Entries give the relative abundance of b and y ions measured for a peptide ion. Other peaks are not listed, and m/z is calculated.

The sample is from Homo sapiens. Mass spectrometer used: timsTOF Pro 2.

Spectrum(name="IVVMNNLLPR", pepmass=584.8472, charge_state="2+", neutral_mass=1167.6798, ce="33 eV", peaks=[(385.2558, 545, "y3"), (443.2686, 374, "b4"), (612.3828, 803, "y5"), (726.4257, 999, "y6"), (857.4662, 386, "y7"), (956.5346, 509, "y8"), (1055.6030, 380, "y9")])

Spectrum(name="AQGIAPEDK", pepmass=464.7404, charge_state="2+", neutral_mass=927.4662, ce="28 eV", peaks=[(257.1244, 314, "b3"), (488.2351, 999, "y4"), (559.2722, 299, "y5"), (672.3563, 314, "y6"), (729.3777, 505, "y7")])

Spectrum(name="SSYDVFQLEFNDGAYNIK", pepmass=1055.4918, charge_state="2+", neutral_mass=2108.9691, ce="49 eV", peaks=[(374.2398, 244, "y3"), (453.1616, 999, "b4"), (537.3031, 802, "y4"), (552.2300, 721, "b5"), (608.3402, 258, "y5"), (665.3617, 513, "y6"), (699.2985, 572, "b6"), (780.3887, 264, "y7"), (827.3570, 475, "b7"), (894.4316, 674, "y8"), (940.4411, 250, "b8"), (1041.5000, 278, "y9"), (1069.4836, 200, "b9"), (1170.5426, 621, "y10"), (1216.5521, 28, "b10"), (1283.6266, 500, "y11"), (1330.5950, 194, "b11"), (1411.6852, 269, "y12"), (1558.7537, 80, "y13")])

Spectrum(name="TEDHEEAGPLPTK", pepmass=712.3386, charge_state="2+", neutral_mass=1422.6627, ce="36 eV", peaks=[(345.2133, 727, "y3"), (458.2973, 713, "y4"), (483.1834, 602, "b4"), (612.2260, 617, "b5"), (612.3715, 999, "y6"), (683.4086, 859, "y7"), (741.2686, 845, "b6"), (812.3057, 521, "b7"), (812.4512, 441, "y8"), (869.3271, 521, "b8"), (941.4938, 896, "y9"), (966.3799, 492, "b9"), (1079.4640, 426, "b10")])